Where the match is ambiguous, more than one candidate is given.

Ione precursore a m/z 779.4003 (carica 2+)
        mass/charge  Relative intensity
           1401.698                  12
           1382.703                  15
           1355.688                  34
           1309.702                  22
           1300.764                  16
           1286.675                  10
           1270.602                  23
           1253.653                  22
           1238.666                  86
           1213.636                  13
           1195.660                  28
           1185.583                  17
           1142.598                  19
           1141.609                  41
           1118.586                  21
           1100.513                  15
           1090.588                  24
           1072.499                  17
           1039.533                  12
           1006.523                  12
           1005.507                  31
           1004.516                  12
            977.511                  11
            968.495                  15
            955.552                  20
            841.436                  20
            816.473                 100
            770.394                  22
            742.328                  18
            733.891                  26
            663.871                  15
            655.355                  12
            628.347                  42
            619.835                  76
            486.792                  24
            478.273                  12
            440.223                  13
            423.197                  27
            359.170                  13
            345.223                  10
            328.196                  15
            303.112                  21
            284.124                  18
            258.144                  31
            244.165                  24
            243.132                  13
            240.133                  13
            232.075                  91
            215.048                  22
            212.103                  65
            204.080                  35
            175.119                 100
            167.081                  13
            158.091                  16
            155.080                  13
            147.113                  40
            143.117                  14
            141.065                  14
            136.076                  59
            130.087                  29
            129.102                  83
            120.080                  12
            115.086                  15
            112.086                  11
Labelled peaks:
- imm R-NH3, 112.086
- imm F, 120.080
- PG internal, 155.080
- y1-NH3, 158.091
- y1, 175.119
- a2, 204.080
- PN internal, 212.103
- b2, 232.075
- PGE internal, 284.124
- b3, 303.112
- y3-NH3, 328.196
- y3, 345.223
- PNF internal, 359.170
- PGER internal, 440.223
- y8-NH3++, 478.273
- y8++, 486.792
- y11-NH3++, 619.835
- y11++, 628.347
- y12-NH3++, 655.355
- y12++, 663.871
- b7, 742.328
- precursor-H2O++, 770.394
- y7, 816.473
- y8-NH3, 955.552
- y10-NH3, 1141.609
- y11-NH3, 1238.666
- b12, 1270.602
- y12-NH3, 1309.702
Candidates: {"AC(cam)APGERPNFLGIR": 0.99}
Mods: carbamidomethylation on C2; Molecular formula: C67H108N22O19S; Precursor error: -1.4 ppm; Backbone bonds with an ion: 7 of 13; Precursor neutral mass: 1556.786 Da

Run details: The sample: run type: standard. Dissociation method: HCD. Sample: chemically synthesised peptides.